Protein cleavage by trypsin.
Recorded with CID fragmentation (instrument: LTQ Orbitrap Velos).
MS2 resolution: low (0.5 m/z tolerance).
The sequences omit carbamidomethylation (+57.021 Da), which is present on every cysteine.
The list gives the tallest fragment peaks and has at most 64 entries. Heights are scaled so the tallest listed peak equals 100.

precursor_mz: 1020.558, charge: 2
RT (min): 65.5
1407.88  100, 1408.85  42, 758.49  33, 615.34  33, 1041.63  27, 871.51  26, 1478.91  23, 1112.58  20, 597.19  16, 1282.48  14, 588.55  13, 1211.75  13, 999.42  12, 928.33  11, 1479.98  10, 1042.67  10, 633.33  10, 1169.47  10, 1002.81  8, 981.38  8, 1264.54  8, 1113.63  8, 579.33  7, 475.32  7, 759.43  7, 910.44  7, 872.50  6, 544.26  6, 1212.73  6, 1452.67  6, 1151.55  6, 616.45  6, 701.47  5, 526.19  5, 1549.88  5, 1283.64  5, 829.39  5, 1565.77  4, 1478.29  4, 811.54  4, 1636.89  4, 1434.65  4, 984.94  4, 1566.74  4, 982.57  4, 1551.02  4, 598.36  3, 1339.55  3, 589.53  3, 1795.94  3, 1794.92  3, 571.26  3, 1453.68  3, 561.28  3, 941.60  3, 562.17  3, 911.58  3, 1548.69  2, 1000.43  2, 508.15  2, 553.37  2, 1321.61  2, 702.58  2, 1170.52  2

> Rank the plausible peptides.
- TGGTSSAAPVVAGIIGLLNDAR, probability 0.99

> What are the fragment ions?
y4 475.32; y5 588.55; y6 701.47; y7 758.49; y8 871.51; y10 1041.63; y11 1112.58; y12 1211.75; y14 1407.88; y15 1478.91; y16 1549.88; y17 1636.89; y20++ 941.60; b8 633.33; b10 829.39; b11 928.33; b12 999.42; b14 1169.47; b15 1282.48; b17 1452.67; b18 1565.77; b20 1794.92; y5-NH3 571.26; b7-H2O 544.26; b8-H2O 615.34; b10-H2O 811.54; b11-H2O 910.44; b12-H2O 981.38; b14-H2O 1151.55; b15-H2O 1264.54; b16-H2O 1321.61; y5 M+1 589.53; b8-H2O M+1 616.45; y6 M+1 702.58; y7 M+1 759.43; y8 M+1 872.50; b11-H2O M+1 911.58; b12-H2O M+1 982.57; b12 M+1 1000.43; y10 M+1 1042.67; y11 M+1 1113.63; b14 M+1 1170.52; y12 M+1 1212.73; b15 M+1 1283.64; y14 M+1 1408.85; b17 M+1 1453.68; y15 M+1 1479.98; y16 M+1 1551.02; b18 M+1 1566.74; b20 M+1 1795.94

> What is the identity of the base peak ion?
The peak at m/z 1407.88 comes from y14, that is, the last 14 residues (PVVAGIIGLLNDAR), charge 1+.

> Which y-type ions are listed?
y4, y5, y6, y7, y8, y10, y11, y12, y14, y15, y16, y17 and y20.

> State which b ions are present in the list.
b8, b10, b11, b12, b14, b15, b17, b18 and b20.